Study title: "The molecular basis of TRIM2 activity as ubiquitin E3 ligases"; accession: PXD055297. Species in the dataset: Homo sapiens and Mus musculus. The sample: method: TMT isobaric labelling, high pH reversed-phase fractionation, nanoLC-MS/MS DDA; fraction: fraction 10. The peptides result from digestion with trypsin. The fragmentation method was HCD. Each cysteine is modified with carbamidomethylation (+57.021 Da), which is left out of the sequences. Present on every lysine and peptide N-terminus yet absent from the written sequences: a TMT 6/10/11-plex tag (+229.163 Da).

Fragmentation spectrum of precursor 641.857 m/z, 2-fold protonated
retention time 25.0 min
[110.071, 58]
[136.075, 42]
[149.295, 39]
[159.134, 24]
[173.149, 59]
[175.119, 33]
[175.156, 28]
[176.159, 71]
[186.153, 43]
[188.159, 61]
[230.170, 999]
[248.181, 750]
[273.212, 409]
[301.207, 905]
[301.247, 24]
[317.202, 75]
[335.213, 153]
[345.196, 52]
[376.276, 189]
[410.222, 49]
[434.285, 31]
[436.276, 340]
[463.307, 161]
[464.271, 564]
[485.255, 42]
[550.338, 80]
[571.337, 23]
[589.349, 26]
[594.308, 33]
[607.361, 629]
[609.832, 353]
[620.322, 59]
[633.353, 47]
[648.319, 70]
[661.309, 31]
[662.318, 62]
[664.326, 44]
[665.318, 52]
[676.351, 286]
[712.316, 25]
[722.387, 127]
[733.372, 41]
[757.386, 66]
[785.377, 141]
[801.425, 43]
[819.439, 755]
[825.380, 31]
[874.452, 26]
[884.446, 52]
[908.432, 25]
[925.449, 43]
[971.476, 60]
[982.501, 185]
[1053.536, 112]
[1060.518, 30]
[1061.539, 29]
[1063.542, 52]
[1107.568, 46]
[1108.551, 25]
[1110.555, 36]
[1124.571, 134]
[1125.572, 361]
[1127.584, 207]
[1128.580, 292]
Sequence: AYPDGSSK
Est. probability: 99%
Could also be: none found
Modifications: only the fixed ones
Formula: C51[13C]8H93N11[15N]2O18
Share of listed intensity explained: 59%
Bond coverage: 7 of 7
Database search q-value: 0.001
Species: Homo sapiens
Neutral mass: 1281.699 Da
Termini: one end was not made by the enzyme
Peaks accounted for:
* 136.08 = Imm-Y
* 230.17 = tag ion
* 273.21 = a1
* 301.21 = b1
* 376.28 = y1
* 410.22 = y6^2+
* 436.28 = a2
* 463.31 = y2
* 464.27 = b2
* 550.34 = y3
* 589.35 = y4-H2O
* 607.36 = y4
* 676.35 = b4
* 722.39 = y5
* 733.37 = b5
* 801.43 = y6-H2O
* 819.44 = y6
* 982.50 = y7